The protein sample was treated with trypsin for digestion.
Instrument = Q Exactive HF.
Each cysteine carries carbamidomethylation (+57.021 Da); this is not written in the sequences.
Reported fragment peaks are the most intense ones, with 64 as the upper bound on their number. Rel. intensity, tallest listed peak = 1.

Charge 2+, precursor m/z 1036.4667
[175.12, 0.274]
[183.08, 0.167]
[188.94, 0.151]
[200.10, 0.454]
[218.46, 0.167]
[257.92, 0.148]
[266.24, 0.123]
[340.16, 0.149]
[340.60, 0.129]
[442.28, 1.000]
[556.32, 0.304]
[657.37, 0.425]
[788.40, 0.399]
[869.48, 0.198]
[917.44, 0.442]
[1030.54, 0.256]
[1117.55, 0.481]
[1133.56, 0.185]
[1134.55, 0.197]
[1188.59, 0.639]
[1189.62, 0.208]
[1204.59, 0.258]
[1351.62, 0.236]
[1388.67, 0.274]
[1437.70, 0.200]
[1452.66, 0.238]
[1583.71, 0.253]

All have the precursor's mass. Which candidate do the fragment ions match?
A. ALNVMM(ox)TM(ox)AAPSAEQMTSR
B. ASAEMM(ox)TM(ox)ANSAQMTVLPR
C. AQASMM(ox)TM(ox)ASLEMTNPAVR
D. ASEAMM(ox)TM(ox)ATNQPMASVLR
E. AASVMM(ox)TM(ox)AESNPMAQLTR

The peptide is AQASMM(ox)TM(ox)ASLEMTNPAVR (C).

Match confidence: 90%
Peak labels: 175.12 -> y1, 442.28 -> y4, 556.32 -> y5, 657.37 -> y6, 788.40 -> y7, 917.44 -> y8, 1030.54 -> y9, 1117.55 -> y10, 1188.59 -> y11, 1583.71 -> y14, 200.10 -> b2, 183.08 -> b2-NH3, 340.16 -> b4-H2O